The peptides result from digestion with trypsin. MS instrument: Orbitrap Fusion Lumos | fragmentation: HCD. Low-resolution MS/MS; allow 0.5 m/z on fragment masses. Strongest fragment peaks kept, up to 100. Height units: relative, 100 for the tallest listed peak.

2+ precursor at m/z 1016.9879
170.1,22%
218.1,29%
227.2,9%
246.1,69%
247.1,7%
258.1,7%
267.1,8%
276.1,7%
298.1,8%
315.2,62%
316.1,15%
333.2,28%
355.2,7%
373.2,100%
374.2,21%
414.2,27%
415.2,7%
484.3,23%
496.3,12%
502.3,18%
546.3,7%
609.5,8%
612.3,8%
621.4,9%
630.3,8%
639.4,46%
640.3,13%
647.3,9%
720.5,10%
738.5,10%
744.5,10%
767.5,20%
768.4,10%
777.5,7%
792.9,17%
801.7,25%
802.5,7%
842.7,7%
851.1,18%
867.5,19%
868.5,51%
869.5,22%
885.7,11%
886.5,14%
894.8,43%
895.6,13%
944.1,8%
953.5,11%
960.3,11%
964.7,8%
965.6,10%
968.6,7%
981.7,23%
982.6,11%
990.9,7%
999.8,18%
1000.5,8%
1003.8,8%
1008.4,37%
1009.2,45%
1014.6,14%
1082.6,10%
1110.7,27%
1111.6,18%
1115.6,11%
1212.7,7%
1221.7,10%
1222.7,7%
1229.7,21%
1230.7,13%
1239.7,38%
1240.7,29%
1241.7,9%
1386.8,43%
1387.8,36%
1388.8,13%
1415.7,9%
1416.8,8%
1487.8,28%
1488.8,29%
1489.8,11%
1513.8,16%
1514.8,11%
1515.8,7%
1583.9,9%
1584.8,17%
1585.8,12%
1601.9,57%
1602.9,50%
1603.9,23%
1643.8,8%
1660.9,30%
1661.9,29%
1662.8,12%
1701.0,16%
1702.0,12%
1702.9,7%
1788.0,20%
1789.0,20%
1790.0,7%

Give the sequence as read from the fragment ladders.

With a charge of 2+, the precursor at m/z 1016.9879 amounts to 2031.961 Da as a neutral molecule.

y series | from C-terminus | start H2O + H+ (19.018):
y2 276.1: +257.1 = a gap that may be A + W, or E + K/Q, or R + T (this step gives no order)
y3 373.2: +97.1 = P
y4 502.3: +129.1 = E
y5 639.4: +137.1 = H
y6 767.5: +128.1 = K/Q
y7 868.5: +101.0 = T
y8 981.7: +113.2 = L/I
y9 1110.7: +129.0 = E
y10 1239.7: +129.0 = E
y11 1386.8: +147.1 = F
y12 1487.8: +101.0 = T
y13 1601.9: +114.1 = N
y14 1701.0: +99.1 = V
y15 1788.0: +87.0 = S
From the final y ion to the full peptide (MH+): 245.0 = a gap that may be M + N (this step gives no order)

b series (read from the N-terminus; start 1.007, a proton):
b2 246.1: +245.1 = a gap that may be M + N (this step gives no order)
b3 333.2: +87.1 = S
b5 546.3: +213.1 = a gap that may be G + R, or N + V (this step gives no order)
b6 647.3: +101.0 = T
b? 1660.9: +1013.6 = a gap of unknown composition
Step from the last b ion to MH+ less water: 354.1 = a gap of unknown composition

Result: <245.1>SVNTFEELT(K/Q)HEP<257.1>, incomplete where a mass is shown. I and L are not distinguished.

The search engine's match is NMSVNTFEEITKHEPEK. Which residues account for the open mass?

NM weighs 245.083, for the gap of 245.1.
EK weighs 257.138, for the gap of 257.1.
The peptide's calculated mass is 2031.957 Da.

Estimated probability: 0.99
Peak labels: 373.2: y(3), 246.1: b(2), 315.2: b(3)-18, 1601.9: y(13), 868.5: y(7), 1602.9: y(13) iso1, 639.4: y(5), 1386.8: y(11), 894.8: y(15)(2+), 1239.7: y(10), 1008.4: parent-18(2+), 1387.8: y(11) iso1, 1660.9: b(14), 1488.8: y(12) iso1, 1661.9: b(14) iso1, 218.1: a(2), 1240.7: y(10) iso1, 333.2: b(3), 1487.8: y(12), 414.2: b(4)-18, 1110.7: y(9), 801.7: y(13)(2+), 981.7: y(8), 484.3: y(4)-18, 869.5: y(7) iso1, 374.2: y(3) iso1, 767.5: y(6), 1788.0: y(15), 1789.0: y(15) iso1, 1111.6: y(9) iso1, 851.1: y(14)(2+), 502.3: y(4), 1584.8: y(13)-17, 1513.8: b(13)-18, 1701.0: y(14), 640.3: y(5) iso1, 1702.0: y(14) iso1, 1585.8: y(13)-17 iso1, 1514.8: b(13)-18 iso1, 982.6: y(8) iso1, 885.7: y(15)-18(2+), 960.3: y(16)(2+), 744.5: y(12)(2+), 1221.7: y(10)-18, 768.4: y(6) iso1, 621.4: y(5)-18, 1583.9: y(13)-18, 647.3: b(6), 630.3: b(6)-17, 1643.8: b(14)-17, 964.7: y(8)-17, 944.1: b(16)(2+), 546.3: b(5), 276.1: y(2), 777.5: b(7)-17, 355.2: y(3)-18, 258.1: y(2)-18